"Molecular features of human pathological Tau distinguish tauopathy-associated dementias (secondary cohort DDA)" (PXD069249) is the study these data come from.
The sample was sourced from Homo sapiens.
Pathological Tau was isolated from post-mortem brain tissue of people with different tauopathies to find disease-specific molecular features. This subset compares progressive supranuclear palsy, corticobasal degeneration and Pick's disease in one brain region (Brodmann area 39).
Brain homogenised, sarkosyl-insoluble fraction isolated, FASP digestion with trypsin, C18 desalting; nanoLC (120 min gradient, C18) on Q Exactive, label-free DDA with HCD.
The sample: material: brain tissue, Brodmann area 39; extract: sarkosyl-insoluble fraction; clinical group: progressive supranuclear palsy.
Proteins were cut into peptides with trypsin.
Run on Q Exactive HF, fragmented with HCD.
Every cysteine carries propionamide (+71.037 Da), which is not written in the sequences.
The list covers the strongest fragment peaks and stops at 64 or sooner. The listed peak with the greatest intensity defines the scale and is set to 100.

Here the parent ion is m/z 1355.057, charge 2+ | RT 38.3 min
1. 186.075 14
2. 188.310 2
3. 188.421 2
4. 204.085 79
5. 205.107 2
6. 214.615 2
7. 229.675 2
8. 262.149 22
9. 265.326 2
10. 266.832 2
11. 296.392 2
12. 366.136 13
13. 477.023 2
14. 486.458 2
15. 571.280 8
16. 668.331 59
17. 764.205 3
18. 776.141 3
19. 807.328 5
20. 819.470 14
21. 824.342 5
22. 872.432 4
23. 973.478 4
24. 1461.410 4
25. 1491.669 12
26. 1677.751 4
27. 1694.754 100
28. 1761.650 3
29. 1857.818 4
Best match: FEN[Glycan:HexNAc2Hex5]QTGFPPPDSR as its M+1 isotope
Conf.: 90%
Runners-up: -
Modified residues: an N-glycan of composition HexNAc2Hex5 on N3
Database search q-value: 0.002
Protein: Versican core protein (VCAN, P13611)
Species: Homo sapiens
Annotation: 262.149 = y_2+; 571.280 = y_5+; 668.331 = y_6+; 872.432 = y_8+; 973.478 = y_9+; 824.342 = b_7+; 807.328 = b_7-NH3+; 186.075 = HexNAc-H2O; 204.085 = HexNAc; 366.136 = HexHexNAc; 1491.669 = Y0+; 1694.754 = Y1+